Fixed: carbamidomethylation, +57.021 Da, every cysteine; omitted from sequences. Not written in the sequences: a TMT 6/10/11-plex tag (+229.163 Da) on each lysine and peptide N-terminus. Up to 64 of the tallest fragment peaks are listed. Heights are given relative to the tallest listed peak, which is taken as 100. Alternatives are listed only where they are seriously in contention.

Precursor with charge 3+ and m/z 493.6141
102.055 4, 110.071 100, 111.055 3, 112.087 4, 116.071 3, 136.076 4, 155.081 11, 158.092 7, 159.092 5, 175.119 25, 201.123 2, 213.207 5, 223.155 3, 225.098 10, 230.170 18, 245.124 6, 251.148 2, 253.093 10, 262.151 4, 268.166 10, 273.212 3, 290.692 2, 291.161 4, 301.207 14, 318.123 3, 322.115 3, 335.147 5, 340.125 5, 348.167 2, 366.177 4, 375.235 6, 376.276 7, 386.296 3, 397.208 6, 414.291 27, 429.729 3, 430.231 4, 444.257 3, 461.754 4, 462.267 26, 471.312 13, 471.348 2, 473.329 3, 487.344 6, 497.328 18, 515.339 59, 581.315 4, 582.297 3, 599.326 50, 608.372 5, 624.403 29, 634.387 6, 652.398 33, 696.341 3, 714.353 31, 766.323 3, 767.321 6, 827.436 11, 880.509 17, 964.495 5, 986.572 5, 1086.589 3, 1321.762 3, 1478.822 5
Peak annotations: Imm-H = 110.071; Imm-R-NH3 = 112.087; y1-NH3 = 158.092; y1 = 175.119; int SL = 201.123; int HS = 225.098; whole tag = 230.170; y2-NH3 = 245.124; int DH = 253.093; y2 = 262.151; a1 = 273.212; y5-H2O²⁺ = 291.161; b1 = 301.207; int DHS-H2O = 322.115; int DHS = 340.125; int HID = 366.177; y3 = 375.235; a2 = 386.296; b2 = 414.291; y4-H2O = 444.257; y4 = 462.267; a3 = 487.344; b3-H2O = 497.328; b3 = 515.339; y5-H2O = 581.315; y5-NH3 = 582.297; y5 = 599.326; a4 = 624.403; b4-H2O = 634.387; b4 = 652.398; y6-H2O = 696.341; y6 = 714.353; y7 = 827.436; b6 = 880.509; y8 = 964.495; b8-H2O = 1086.589; prec = 1478.822
Candidate sequences: {"ALTHIDHSLSR": 0.99}
Calculated mass: 1477.8204 Da | Mass error: +0.0 ppm | Intensity explained: 82% | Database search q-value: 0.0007 | Protein's organism: Homo sapiens

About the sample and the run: Species: Homo sapiens. Conditions of this sample: material: esophageal biopsy; multiplexed: Barrett's esophagus, paired adjacent normal and non-Barrett's control biopsies. Digestion enzyme: trypsin. MS instrument: Q Exactive HF-X. Multiply charged fragments may be listed at their singly charged m/z, since the data were charge-deconvoluted.